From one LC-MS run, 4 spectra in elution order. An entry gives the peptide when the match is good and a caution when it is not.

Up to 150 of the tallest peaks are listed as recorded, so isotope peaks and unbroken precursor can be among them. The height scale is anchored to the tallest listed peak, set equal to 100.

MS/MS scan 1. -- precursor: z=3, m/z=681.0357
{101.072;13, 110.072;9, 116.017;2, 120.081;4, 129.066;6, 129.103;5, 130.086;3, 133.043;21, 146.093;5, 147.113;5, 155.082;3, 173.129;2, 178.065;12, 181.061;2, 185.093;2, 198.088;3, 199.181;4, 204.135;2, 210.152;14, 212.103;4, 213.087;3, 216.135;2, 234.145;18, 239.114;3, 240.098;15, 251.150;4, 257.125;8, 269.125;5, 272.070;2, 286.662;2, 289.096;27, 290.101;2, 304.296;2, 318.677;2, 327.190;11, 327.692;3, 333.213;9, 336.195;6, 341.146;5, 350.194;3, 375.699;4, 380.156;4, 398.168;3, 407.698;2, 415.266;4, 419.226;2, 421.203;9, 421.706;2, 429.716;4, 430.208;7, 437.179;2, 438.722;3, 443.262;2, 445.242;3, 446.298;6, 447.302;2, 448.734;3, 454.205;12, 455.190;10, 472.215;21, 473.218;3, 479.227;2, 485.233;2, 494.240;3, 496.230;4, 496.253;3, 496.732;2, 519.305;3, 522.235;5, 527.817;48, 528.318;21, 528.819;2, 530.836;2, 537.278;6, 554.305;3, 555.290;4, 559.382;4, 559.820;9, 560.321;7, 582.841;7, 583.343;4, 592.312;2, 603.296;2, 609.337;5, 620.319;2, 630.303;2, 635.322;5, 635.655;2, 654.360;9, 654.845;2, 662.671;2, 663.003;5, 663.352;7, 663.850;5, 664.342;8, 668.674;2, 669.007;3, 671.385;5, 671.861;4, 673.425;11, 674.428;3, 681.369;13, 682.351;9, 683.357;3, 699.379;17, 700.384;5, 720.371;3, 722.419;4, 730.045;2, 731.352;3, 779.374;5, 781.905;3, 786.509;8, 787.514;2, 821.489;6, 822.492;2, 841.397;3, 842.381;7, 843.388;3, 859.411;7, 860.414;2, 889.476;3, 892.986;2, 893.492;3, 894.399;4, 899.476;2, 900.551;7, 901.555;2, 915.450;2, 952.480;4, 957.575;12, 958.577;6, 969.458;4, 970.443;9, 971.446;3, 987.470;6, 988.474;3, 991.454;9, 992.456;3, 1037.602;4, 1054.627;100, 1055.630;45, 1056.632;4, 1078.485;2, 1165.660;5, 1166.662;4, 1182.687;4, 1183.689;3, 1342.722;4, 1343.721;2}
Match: (ac)-C(cam)LRKVC(cam)QPGNLNILVSK
Conf.: 0.90
Bonds covered: 12 of 16; Source protein: Cysteine-rich motor neuron 1 protein (CRIM1, Q9NZV1); Protein positions: 217-233
Annotated peaks:
y1 +K	147.113
y2 +S	234.145
y3 +V	333.213
y4 +L	446.298
y5 +I	559.382
y6 +N	673.425
y7 +L	786.509
y8 +N	900.551
y9 +G	957.575
y10 +P	1054.627
y10^2+	527.817
y11 +Q	1182.687
y12 +C(cam)	1342.722
y12^2+	671.861
y1-18	129.103
y1-17	130.086
y2-18	216.135
y10-17	1037.602
y10-17^2+	519.305
y11-17	1165.660
y11-18^2+	582.841
y12-17^2+	663.352
int PG	155.082
int PGN	269.125
int C(cam)Q	289.096
int PGNLN	496.253
int PGNLNI	609.337
imm Q	101.072
imm C(cam)	133.043
int C(cam)Q isotope	290.101
y4 isotope	447.302
y10^2+ isotope	528.318
y10^2+ 2nd isotope	528.819
y11-18^2+ isotope	583.343
y12-17^2+ isotope	663.850
y6 isotope	674.428
y7 isotope	787.514
y8 isotope	901.555
y9 isotope	958.577
y10 isotope	1055.630
y10 2nd isotope	1056.632
y11-17 isotope	1166.662
y11 isotope	1183.689
y12 isotope	1343.721

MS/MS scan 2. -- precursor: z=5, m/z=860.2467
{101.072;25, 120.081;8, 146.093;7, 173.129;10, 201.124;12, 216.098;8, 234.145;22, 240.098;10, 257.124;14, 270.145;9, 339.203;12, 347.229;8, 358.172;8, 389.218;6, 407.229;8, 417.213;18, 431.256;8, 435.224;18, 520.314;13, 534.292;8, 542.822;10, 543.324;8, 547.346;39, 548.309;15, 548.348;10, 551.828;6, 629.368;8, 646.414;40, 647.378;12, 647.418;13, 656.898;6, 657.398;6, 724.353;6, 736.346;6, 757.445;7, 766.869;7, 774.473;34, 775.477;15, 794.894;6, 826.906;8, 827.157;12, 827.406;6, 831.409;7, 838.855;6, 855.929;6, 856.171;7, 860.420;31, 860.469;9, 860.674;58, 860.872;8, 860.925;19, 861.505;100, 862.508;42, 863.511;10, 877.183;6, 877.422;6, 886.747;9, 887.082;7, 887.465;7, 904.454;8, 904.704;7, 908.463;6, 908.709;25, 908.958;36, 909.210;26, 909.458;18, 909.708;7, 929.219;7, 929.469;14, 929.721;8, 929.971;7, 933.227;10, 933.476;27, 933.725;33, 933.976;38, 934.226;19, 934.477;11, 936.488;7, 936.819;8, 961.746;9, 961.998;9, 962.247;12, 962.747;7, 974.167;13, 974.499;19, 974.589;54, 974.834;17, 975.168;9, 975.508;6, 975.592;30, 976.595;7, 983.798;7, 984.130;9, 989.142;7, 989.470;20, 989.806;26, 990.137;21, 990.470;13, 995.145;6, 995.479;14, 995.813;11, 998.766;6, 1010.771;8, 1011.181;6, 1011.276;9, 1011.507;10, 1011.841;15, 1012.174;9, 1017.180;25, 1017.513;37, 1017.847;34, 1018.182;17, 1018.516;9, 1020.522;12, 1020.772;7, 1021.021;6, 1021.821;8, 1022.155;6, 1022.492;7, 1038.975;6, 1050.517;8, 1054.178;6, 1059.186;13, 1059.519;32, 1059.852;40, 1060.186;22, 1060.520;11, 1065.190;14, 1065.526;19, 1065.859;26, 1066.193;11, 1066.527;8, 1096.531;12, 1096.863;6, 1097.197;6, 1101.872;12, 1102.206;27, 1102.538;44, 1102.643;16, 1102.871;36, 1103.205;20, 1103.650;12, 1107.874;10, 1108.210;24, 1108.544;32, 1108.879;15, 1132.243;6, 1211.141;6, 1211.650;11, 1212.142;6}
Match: C(cam)RRLSSFIVKEN(deam)EQQPDHTNRGTTEPLQISQVSLISK
Conf.: 0.35
Alternative assignments: C(cam)RRLSSFIVKENEQ(deam)QPDHTNRGTTEPLQISQVSLISK (confidence 0.20); C(cam)RRLSSFIVKENEQQ(deam)PDHTNRGTTEPLQISQVSLISK (confidence 0.15); C(cam)RRLSSFIVKENEQQPDHTN(deam)RGTTEPLQISQVSLISK (confidence 0.10); none of these (confidence 0.20)
Annotated peaks under the best match:
y2 +SK	234.145
y3 +I	347.229
y5 +SL	547.346
y6 +V	646.414
y7 +Q	774.473
y8^2+ +S	431.256
y9 +I	974.589
y10 +Q	1102.643
y10^2+	551.828
y12^2+ +PL	656.898
y22^2+	1211.141
y7-17	757.445
y10-18^2+	542.822
int PLQ	339.203
int LSSF	435.224
imm Q	101.072
imm F	120.081
y10-18^2+ isotope	543.324
y5 isotope	548.348
y6 isotope	647.418
y12^2+ isotope	657.398
y7 isotope	775.477
y10 isotope	1103.650
y22^2+ isotope	1211.650
y22^2+ 2nd isotope	1212.142

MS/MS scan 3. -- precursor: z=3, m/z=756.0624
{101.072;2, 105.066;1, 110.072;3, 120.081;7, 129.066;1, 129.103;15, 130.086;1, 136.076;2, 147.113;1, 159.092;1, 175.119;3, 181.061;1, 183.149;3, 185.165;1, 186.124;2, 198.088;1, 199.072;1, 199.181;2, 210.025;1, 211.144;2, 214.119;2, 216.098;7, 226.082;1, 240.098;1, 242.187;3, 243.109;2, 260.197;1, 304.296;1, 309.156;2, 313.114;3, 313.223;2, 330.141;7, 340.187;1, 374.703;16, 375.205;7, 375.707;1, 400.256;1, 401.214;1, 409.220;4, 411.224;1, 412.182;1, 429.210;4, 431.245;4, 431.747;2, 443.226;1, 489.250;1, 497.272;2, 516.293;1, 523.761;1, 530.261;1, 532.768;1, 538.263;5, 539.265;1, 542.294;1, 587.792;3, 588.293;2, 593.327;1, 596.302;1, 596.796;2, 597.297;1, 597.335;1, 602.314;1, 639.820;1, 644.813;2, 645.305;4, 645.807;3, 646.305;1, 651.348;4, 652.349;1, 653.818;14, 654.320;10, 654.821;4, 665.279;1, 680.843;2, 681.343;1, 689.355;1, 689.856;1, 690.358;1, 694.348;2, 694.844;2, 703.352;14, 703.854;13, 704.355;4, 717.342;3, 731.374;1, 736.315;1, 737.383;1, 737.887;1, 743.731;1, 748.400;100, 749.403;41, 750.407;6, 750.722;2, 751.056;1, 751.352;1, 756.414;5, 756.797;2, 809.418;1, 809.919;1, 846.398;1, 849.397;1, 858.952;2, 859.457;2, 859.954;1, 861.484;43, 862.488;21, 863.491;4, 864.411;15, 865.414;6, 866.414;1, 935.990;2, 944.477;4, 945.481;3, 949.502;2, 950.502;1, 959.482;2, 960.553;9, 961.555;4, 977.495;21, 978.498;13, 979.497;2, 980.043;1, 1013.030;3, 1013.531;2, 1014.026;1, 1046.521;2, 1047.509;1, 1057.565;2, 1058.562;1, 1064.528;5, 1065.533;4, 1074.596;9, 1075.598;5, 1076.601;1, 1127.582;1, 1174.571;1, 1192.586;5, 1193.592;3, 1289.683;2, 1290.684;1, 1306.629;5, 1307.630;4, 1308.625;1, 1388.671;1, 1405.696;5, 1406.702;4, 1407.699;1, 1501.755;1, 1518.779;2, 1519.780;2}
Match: KLASSDDFISQNVIPLEAYR
Conf.: 0.99
Bonds covered: 16 of 19; Source protein: Zinc finger protein 644 (ZNF644, Q9H582); Protein positions: 1110-1129
Annotated peaks:
y1 +R	175.119
y3 +AY	409.220
y4 +E	538.263
y5 +L	651.348
y6 +P	748.400
y6^2+	374.703
y7 +I	861.484
y7^2+	431.245
y8 +V	960.553
y9 +N	1074.596
y11 +SQ	1289.683
b2 +KL	242.187
b3 +A	313.223
b4 +S	400.256
b6 +SD	602.314
b7 +D	717.342
b8 +F	864.411
b9 +I	977.495
b9^2+	489.250
b10 +S	1064.528
b10^2+	532.768
b11 +Q	1192.586
b11^2+	596.796
b12 +N	1306.629
b12^2+	653.818
b13 +V	1405.696
b13^2+	703.352
b14 +I	1518.779
y6-17	731.374
y9-17	1057.565
b8-18	846.398
b9-18	959.482
b10-17	1047.509
b10-18^2+	523.761
b11-18	1174.571
b11-18^2+	587.792
b12-18^2+	644.813
b12-17^2+	645.305
b13-17	1388.671
b13-18^2+	694.348
b14-17	1501.755
a9	949.502
int IP-28	183.149
int NV-28	186.124
int SQ-18	198.088
int IP	211.144
int NV	214.119
int SQ	216.098
int QN	243.109
int SQN	330.141
int PLE	340.187
int PLEA	411.224
int SQNV	429.210
int ISQN	443.226
imm Q	101.072
imm F	120.081
imm Y	136.076
y6^2+ isotope	375.205
y6^2+ 2nd isotope	375.707
y7^2+ isotope	431.747
y4 isotope	539.265
b11-18^2+ isotope	588.293
b11^2+ isotope	597.297
b12-17^2+ isotope	645.807
b12-17^2+ 2nd isotope	646.305
y5 isotope	652.349
b12^2+ isotope	654.320
b12^2+ 2nd isotope	654.821
b13-18^2+ isotope	694.844
b13^2+ isotope	703.854
b13^2+ 2nd isotope	704.355
y6 isotope	749.403
y6 2nd isotope	750.407
y7 isotope	862.488
y7 2nd isotope	863.491
b8 isotope	865.414
b8 2nd isotope	866.414
a9 isotope	950.502
y8 isotope	961.555
b9 isotope	978.498
b9 2nd isotope	979.497
y9-17 isotope	1058.562
b10 isotope	1065.533
y9 isotope	1075.598
y9 2nd isotope	1076.601
b11 isotope	1193.592
y11 isotope	1290.684
b12 isotope	1307.630
b12 2nd isotope	1308.625
b13 isotope	1406.702
b13 2nd isotope	1407.699
b14 isotope	1519.780

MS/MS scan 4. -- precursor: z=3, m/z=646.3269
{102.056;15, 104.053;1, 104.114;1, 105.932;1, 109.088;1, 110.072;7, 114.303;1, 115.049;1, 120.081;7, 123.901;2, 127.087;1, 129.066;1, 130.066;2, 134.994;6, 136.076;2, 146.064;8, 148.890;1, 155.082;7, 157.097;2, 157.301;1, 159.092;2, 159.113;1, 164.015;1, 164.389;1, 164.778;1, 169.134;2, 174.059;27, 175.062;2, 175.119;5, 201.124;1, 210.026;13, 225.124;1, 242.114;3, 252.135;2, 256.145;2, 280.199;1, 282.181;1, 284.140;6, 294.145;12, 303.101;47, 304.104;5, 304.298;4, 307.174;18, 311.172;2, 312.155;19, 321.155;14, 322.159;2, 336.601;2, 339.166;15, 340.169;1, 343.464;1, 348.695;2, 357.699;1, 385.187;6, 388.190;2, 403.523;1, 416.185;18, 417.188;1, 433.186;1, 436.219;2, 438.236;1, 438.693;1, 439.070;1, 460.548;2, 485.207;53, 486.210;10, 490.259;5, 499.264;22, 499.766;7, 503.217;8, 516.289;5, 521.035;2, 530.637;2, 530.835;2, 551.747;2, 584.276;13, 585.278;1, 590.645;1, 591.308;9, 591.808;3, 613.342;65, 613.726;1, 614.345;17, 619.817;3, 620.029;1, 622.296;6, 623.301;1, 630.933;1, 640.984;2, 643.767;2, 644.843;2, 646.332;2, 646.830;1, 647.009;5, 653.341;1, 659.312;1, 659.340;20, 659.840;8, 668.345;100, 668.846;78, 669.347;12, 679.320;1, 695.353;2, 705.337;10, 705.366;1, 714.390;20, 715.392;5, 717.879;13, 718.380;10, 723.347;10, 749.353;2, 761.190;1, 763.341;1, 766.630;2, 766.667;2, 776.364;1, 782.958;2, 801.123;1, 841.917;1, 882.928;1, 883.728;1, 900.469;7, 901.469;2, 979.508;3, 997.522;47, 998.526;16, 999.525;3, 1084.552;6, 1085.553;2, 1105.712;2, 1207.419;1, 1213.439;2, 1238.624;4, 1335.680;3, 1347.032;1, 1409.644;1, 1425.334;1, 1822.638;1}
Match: (ac)-MELSVPGPSPWTPAAQAR
Conf.: 0.99
Bonds covered: 14 of 17; Source protein: Zinc finger protein 16 (ZNF16, P17020); Protein positions: 13-30
Annotated peaks:
y1 +R	175.119
y5	516.289
y6 +P	613.342
y6^2+	307.174
y7 +T	714.390
y7^2+	357.699
y8 +W	900.469
y9 +P	997.522
y9^2+	499.264
y10 +S	1084.552
y11^2+ +P	591.308
y12 +G	1238.624
y12^2+	619.817
y13 +P	1335.680
y13^2+	668.345
y14^2+ +V	717.879
b1 +(ac)-M	174.059
b2 +E	303.101
b3 +L	416.185
b4 +S	503.217
y7-18^2+	348.695
y9-18	979.508
y9-18^2+	490.259
y13-18^2+	659.340
b4-18	485.207
b5-18	584.276
a1	146.064
a3	388.190
int PG-28	127.087
int PG	155.082
int LS	201.124
int GPS	242.114
int PGP	252.135
int PW-28	256.145
int PW	284.140
int PGPS	339.166
int PWT	385.187
int PGPSP	436.219
int PGPSPW	622.296
imm E	102.056
imm M	104.053
imm W	159.092
b1 isotope	175.062
b2 isotope	304.104
int PGPS isotope	340.169
b3 isotope	417.188
b4-18 isotope	486.210
y9^2+ isotope	499.766
b5-18 isotope	585.278
y11^2+ isotope	591.808
y6 isotope	614.345
int PGPSPW isotope	623.301
y13-18^2+ isotope	659.840
y13^2+ isotope	668.846
y13^2+ 2nd isotope	669.347
y7 isotope	715.392
y14^2+ isotope	718.380
y8 isotope	901.469
y9 isotope	998.526
y9 2nd isotope	999.525
y10 isotope	1085.553

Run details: Source species: Homo sapiens. Sample conditions: strain: U2OS; material: cells; method: Q Exactive HF; fraction: F5. Fragmentation mode: HCD.